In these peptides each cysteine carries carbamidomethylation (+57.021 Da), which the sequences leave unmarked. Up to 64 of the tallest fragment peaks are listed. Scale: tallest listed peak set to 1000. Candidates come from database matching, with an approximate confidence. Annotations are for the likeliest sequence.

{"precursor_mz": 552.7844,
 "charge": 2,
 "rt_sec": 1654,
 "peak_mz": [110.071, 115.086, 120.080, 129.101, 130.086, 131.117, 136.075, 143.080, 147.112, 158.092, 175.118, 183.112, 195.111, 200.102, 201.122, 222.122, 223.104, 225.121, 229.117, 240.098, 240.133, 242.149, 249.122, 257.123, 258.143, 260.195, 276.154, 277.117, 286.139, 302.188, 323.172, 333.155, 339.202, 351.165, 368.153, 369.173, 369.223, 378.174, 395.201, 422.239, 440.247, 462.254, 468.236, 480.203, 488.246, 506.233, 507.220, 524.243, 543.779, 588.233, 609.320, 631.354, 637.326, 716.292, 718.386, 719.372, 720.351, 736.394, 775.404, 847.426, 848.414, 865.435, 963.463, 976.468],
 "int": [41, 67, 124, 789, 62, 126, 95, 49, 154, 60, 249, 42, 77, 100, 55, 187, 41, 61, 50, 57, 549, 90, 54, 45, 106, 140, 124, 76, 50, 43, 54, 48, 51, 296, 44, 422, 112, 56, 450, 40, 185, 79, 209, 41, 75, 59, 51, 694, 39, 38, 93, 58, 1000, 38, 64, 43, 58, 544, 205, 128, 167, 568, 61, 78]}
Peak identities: 136.075 (Imm-Y); 158.092 (y1-NH3); 175.118 (y1); 201.122 (int. EV-CO); 222.122 (b2-H2O); 223.104 (b2-NH3); 229.117 (int. EV); 240.133 (b2); 258.143 (int. KE); 351.165 (b3-H2O); 369.173 (b3); 378.174 (y3-NH3); 395.201 (y3); 506.233 (y4-H2O); 507.220 (y4-NH3); 524.243 (y4); 543.779 (p-H2O++); 637.326 (y5); 718.386 (y6-H2O); 719.372 (y6-NH3); 736.394 (y6); 847.426 (y7-H2O); 848.414 (y7-NH3); 865.435 (y7)
Leading candidate: [-17.0265]-QKEVIEGYR
Posterior probability: 0.99
Formula: C49H77N13O16; Calculated monoisotopic mass: 1103.5611 Da; From protein: Transforming acidic coiled-coil-containing protein 3 (TACC3, Q9Y6A5); Residues: 732-740; Organism: Homo sapiens; Order not shown by the fragments: Q1-K2, G7-Y8

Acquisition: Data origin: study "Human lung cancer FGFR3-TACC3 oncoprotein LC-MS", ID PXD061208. Sample organism: Homo sapiens. RIPA lysis, anti-FLAG M2 bead immunoprecipitation, FASP trypsin digestion; nanoLC (C18, 60 min gradient) on Orbitrap Exploris 480 with FAIMS (-40/-60 V), DDA HCD, label-free. Digestion of the proteins employed trypsin. The mass spectrometer used was Orbitrap Exploris 480, with HCD as the fragmentation method.